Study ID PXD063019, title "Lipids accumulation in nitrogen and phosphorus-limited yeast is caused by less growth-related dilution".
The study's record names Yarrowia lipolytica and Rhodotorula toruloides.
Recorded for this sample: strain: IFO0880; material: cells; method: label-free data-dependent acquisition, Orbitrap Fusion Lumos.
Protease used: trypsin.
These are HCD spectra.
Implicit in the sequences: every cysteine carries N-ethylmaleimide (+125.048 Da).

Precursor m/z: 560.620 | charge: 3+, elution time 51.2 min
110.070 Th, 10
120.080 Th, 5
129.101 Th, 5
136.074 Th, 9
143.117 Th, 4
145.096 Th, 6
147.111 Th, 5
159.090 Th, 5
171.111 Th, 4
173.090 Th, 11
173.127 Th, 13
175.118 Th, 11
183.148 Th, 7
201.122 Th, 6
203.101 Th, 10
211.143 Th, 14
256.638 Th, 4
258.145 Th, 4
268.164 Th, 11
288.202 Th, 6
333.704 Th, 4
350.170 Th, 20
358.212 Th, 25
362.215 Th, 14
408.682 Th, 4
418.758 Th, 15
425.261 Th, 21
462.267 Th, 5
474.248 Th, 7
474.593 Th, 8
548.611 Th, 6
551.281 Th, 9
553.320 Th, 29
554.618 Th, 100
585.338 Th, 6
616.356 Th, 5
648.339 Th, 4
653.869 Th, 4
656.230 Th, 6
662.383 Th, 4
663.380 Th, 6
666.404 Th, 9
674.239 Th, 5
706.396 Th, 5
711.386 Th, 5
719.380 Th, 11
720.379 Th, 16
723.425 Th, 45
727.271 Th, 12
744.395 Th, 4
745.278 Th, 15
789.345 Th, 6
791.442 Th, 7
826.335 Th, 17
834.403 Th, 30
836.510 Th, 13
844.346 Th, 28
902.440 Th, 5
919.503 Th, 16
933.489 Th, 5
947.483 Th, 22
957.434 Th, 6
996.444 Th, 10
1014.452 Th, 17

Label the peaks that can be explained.
175.118 = y1+ +R, 288.202 = y2+ +L, 425.261 = y3+ +H, 553.320 = y4+ +Q, 666.404 = y5+ +L, 333.704 = y5++, 723.425 = y6+ +G, 362.215 = y6++, 836.510 = y7+ +L, 418.758 = y7++, 585.338 = y10++ +YAV, 653.869 = y11++ +H, 711.386 = y12++ +D, 474.593 = y12+++, 674.239 = b5+, 745.278 = b6+ +A, 844.346 = b7+ +V, 957.434 = b8+ +L, 1014.452 = b9+ +G, 706.396 = y6-NH3+, 656.230 = b5-H2O+, 727.271 = b6-H2O+, 826.335 = b7-H2O+, 996.444 = b9-H2O+, 554.618 = precursor-H2O+++, 143.117 = internal AV-CO, 171.111 = internal AV, 110.070 = immonium H, 136.074 = immonium Y

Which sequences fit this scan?
EQ[Deamidated]DHYAVLGLQHLR, confident, 98%